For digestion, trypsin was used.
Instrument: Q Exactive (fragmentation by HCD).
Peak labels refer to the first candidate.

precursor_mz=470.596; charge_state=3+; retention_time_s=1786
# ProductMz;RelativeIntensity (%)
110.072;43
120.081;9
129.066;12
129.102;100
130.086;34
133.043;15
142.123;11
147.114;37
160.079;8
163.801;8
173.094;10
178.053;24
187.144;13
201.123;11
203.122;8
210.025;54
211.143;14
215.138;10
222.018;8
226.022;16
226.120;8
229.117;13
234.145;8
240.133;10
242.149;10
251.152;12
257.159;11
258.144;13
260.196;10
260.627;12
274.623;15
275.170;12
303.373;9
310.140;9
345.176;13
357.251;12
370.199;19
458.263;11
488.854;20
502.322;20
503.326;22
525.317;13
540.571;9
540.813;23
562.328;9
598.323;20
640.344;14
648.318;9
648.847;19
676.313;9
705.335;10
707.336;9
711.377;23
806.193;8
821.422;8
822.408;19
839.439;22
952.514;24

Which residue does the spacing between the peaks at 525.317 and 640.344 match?
The gap amounts to 115.027; the matching residue is aspartate (D) at residue mass 115.027.

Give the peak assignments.
147.114 is y1, 275.170 is y2, 525.317 is y4, 640.344 is y5, 711.377 is y6, 839.439 is y7, 952.514 is y8, 540.813 is y9^2+, 598.323 is y10^2+, 648.847 is y11^2+, 215.138 is b2, 458.263 is b4, 129.102 is y1-H2O, 130.086 is y1-NH3, 257.159 is y2-H2O, 258.144 is y2-NH3, 821.422 is y7-H2O, 822.408 is y7-NH3, 187.144 is a2, 345.176 is TDK internal, 110.072 is immonium H

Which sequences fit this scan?
LTDKLQADHLQK
Estimated confidence: firm

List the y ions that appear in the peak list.
y1, y2, y4, y5, y6, y7, y8, y9, y10 and y11.

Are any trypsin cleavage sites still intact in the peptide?
The enzyme failed to cut after K4, giving a count of 1.